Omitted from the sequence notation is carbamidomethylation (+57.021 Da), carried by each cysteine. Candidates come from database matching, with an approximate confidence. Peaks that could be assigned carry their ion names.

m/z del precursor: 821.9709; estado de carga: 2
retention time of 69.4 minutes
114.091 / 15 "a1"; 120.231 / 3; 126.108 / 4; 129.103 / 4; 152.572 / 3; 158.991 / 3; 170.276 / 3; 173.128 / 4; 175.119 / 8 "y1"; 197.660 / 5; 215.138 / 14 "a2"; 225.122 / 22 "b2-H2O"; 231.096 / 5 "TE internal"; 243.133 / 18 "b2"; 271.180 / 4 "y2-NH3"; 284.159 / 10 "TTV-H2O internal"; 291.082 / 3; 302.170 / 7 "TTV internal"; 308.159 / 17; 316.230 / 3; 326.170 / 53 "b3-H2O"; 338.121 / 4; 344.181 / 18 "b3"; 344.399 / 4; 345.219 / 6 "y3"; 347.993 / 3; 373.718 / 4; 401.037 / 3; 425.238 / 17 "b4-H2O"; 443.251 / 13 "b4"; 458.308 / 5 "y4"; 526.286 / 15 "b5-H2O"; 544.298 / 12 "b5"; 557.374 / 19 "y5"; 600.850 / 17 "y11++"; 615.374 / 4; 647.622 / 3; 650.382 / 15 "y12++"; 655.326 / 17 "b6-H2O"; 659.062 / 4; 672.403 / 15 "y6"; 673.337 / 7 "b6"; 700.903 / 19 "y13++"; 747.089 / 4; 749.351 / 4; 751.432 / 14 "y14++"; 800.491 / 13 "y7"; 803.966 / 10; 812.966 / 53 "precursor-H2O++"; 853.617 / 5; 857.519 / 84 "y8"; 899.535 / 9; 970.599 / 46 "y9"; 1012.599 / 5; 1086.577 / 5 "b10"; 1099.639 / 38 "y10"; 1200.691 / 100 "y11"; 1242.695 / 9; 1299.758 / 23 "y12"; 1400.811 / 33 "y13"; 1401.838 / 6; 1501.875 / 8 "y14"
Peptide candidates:
1) [Acetyl]-VTTVTEIGKDVIGLR	0.99
Formula: C72H127N19O24; Share of listed intensity explained: 85%; Cleavages seen: 13 of 14; Protein's organism: Homo sapiens

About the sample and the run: The sample originates from Homo sapiens. Enzymatic digestion was performed using trypsin. Fragmentation method: HCD.